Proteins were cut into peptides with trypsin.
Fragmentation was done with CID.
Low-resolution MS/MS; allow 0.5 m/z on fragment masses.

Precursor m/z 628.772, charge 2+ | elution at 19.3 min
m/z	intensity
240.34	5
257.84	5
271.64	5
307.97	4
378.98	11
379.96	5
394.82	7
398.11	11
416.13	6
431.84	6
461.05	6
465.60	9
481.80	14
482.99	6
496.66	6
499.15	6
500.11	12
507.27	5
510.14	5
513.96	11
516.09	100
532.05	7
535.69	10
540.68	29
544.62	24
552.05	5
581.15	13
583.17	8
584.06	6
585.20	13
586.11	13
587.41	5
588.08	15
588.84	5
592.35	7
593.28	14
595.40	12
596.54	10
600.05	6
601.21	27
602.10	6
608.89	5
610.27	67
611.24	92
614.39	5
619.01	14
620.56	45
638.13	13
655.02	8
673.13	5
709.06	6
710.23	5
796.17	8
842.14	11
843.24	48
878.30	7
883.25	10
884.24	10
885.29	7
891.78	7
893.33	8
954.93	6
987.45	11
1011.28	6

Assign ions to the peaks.
m/z 378.98: y3
m/z 461.05: b5
m/z 510.14: y4
m/z 581.15: y5
m/z 593.28: y12^2
m/z 601.21: b7-H2O
m/z 620.56: parent-NH3^2
m/z 638.13: y6
m/z 796.17: y8
m/z 878.30: b10
m/z 883.25: y9
m/z 1011.28: y10

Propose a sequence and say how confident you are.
{"ASSQSSAGAMTCR": "confident"}